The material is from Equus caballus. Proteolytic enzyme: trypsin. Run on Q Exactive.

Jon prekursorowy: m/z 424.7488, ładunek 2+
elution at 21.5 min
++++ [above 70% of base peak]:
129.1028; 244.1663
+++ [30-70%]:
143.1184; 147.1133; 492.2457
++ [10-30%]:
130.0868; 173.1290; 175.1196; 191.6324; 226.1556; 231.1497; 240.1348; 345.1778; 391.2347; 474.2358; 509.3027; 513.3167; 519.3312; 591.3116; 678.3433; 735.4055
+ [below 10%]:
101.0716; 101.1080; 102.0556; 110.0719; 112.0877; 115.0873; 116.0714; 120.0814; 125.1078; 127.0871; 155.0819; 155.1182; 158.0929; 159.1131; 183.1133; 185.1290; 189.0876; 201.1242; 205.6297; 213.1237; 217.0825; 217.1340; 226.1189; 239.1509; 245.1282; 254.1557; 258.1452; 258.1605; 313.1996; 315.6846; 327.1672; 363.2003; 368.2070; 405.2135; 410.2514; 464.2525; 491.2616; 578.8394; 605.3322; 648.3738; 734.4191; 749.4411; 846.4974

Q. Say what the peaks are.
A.
* 147.1133 = y(1)+ +K
* 244.1663 = y(2)+ +P
* 391.2347 = y(3)+ +F
* 519.3312 = y(4)+ +K
* 648.3738 = y(5)+ +Q(deam)
* 735.4055 = y(6)+ +S
* 368.2070 = y(6)++
* 201.1242 = b(2)+ +LS
* 605.3322 = b(5)+ +Q(deam)KF
* 129.1028 = y(1)-H2O+
* 130.0868 = y(1)-NH3+
* 226.1556 = y(2)-H2O+
* 183.1133 = b(2)-H2O+
* 173.1290 = a(2)+
* 327.1672 = int(SQ(deam)K-H2O)
* 345.1778 = int(SQ(deam)K)
* 405.2135 = int(Q(deam)KF)
* 492.2457 = int(SQ(deam)KF)
* 101.1080 = Imm-K
* 120.0814 = Imm-F

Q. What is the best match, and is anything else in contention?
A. LSQ(deam)KFPK
Confidence: very strong, 99%

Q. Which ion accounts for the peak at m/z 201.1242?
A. The annotation at m/z 201.1242 is b(2)+, which stands for the first 2 residues (LS), charge 1+.

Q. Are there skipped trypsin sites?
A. No cut occurred after K4, so the count is 1.

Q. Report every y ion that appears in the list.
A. y1, y2, y3, y4, y5 and y6.